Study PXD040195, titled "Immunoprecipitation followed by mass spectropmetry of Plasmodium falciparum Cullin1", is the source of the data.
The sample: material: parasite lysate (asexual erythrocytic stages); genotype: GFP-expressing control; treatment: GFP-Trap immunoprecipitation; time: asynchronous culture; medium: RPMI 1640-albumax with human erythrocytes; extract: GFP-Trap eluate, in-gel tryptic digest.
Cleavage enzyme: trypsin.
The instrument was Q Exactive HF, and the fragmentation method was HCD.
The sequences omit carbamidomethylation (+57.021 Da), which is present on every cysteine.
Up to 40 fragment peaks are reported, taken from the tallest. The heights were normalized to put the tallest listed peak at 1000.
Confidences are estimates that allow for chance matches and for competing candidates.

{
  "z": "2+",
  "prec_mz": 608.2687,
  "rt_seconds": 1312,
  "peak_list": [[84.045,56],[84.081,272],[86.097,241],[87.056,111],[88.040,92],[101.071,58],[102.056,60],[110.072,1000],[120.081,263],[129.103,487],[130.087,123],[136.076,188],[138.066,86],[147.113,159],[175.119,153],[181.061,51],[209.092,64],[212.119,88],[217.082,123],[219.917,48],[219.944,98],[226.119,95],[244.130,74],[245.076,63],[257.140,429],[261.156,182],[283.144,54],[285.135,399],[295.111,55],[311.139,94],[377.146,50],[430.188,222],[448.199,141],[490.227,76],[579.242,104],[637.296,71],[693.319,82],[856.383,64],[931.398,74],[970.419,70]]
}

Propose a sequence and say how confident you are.
HFYMFNDNK
P(correct): 99%

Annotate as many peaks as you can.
[(147.11, "y1"), (261.16, "y2"), (490.23, "y4"), (637.30, "y5"), (931.40, "y7"), (285.14, "b2"), (448.20, "b3"), (579.24, "b4"), (129.10, "y1-H2O"), (130.09, "y1-NH3"), (244.13, "y2-NH3"), (430.19, "b3-H2O"), (257.14, "a2"), (283.14, "internal FY-CO"), (295.11, "internal YM"), (311.14, "internal FY"), (377.15, "internal FND"), (84.08, "imm. K-NH3"), (87.06, "imm. N"), (88.04, "imm. D"), (110.07, "imm. H"), (120.08, "imm. F"), (136.08, "imm. Y")]

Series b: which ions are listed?
b2, b3 and b4.